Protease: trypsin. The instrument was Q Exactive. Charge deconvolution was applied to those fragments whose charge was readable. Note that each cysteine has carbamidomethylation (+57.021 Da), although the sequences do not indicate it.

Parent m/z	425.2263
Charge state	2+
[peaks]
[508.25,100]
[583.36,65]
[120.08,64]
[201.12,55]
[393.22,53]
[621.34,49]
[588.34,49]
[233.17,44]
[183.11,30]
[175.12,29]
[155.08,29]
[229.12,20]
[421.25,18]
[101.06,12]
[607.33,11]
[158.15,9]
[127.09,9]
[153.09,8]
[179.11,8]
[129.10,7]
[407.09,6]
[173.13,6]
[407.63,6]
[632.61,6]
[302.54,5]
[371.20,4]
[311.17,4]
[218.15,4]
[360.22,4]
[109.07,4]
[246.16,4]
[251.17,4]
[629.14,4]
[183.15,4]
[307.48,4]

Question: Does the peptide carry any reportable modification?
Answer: Nope.

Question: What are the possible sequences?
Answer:
  EVIDFAR (confidence 99%)

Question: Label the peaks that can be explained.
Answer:
y4	508.25
immonium F	120.08
a2	201.12
y3	393.22
y5	621.34
y1	175.12
b2	229.12
y5 2+	311.17
y2	246.16